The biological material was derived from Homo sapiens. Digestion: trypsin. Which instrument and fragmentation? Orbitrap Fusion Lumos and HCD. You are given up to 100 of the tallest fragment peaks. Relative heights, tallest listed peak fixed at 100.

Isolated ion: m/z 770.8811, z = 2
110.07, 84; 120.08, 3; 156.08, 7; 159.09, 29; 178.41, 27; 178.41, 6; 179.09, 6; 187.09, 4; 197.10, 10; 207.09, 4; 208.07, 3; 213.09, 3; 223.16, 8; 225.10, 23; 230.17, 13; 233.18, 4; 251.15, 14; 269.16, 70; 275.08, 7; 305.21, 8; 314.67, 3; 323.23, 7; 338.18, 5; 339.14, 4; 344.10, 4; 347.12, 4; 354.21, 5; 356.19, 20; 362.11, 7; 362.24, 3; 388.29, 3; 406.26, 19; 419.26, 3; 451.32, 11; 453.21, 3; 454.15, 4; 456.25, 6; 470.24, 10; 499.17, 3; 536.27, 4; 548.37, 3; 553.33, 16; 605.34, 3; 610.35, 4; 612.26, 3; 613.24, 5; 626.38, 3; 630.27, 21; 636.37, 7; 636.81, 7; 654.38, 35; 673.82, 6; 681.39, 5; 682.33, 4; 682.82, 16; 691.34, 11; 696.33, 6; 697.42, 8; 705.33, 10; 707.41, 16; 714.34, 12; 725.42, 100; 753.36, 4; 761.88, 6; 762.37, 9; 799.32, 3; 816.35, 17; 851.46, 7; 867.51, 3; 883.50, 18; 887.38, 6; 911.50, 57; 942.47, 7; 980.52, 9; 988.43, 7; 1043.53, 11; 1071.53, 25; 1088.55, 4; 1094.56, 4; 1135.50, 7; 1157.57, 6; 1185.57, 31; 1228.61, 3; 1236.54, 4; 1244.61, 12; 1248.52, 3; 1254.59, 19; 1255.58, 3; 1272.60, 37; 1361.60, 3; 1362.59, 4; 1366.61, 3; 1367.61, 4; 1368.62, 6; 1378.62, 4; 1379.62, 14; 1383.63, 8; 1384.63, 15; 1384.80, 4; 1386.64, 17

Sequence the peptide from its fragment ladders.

Given a precursor m/z of 770.8811 and a charge of 2+, the neutral mass equals 1539.748 Da.

Beginning at water plus a proton (19.018), read the y ions from the C-terminus:
y2 269.16: +250.14 = maybe H + L/I; order not shown
y3 356.19: +87.03 = S
y4 470.24: +114.05 = N
y5 630.27: +160.03 = C(+57.02)
y6 816.35: +186.08 = W
y7 887.38: +71.03 = A
y8 988.43: +101.05 = T
y9 1135.50: +147.07 = F
Delta mass, final y ion to intact peptide (MH+): 405.25 = T with the terminal +304.21

For the b series, read from the N-terminus and start from a proton (1.007):
b1 406.26: +405.25 = T with the terminal +304.21
b2 553.33: +147.07 = F
b3 654.38: +101.05 = T
b4 725.42: +71.04 = A
b5 911.50: +186.08 = W
b6 1071.53: +160.03 = C(+57.02)
b7 1185.57: +114.04 = N
b8 1272.60: +87.03 = S
Delta mass, final b ion to full peptide (MH+ minus water): 250.14 = maybe H + L/I; order not shown

Sequence with mass gaps: [+304.2071]-TFTAWC[+57.0215]NS{250.14}.

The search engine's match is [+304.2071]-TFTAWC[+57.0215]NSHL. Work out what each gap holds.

The gap of 250.14 is HL, calculated 250.143.
Calculated mass 1539.746 Da; observed 1539.748 Da.

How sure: 99%
Assigned peaks:
| m/z | ion |
|---|---|
| 110.07 | immonium H |
| 120.08 | immonium F |
| 159.09 | immonium W |
| 197.10 | internal SH-CO |
| 207.09 | internal SH-H2O |
| 225.10 | internal SH |
| 251.15 | y2-H2O |
| 269.16 | y2 |
| 275.08 | internal C[+57.0215]N |
| 305.21 | tag ion |
| 338.18 | y3-H2O |
| 339.14 | internal NSH |
| 344.10 | internal C[+57.0215]NS-H2O |
| 347.12 | internal WC[+57.0215] |
| 356.19 | y3 |
| 362.11 | internal C[+57.0215]NS |
| 406.26 | b1 |
| 453.21 | y4-NH3 |
| 470.24 | y4 |
| 499.17 | internal C[+57.0215]NSH |
| 553.33 | b2 |
| 612.26 | y5-H2O |
| 613.24 | y5-NH3 |
| 626.38 | a3 |
| 630.27 | y5 |
| 636.37 | b3-H2O |
| 654.38 | b3 |
| 696.33 | b9-H2O(2+) |
| 697.42 | a4 |
| 705.33 | b9(2+) |
| 707.41 | b4-H2O |
| 725.42 | b4 |
| 761.88 | parent-H2O(2+) |
| 762.37 | parent-NH3(2+) |
| 799.32 | y6-NH3 |
| 816.35 | y6 |
| 883.50 | a5 |
| 887.38 | y7 |
| 911.50 | b5 |
| 988.43 | y8 |
| 1043.53 | a6 |
| 1071.53 | b6 |
| 1135.50 | y9 |
| 1157.57 | a7 |
| 1185.57 | b7 |
| 1244.61 | a8 |
| 1254.59 | b8-H2O |
| 1255.58 | b8-NH3 |
| 1272.60 | b8 |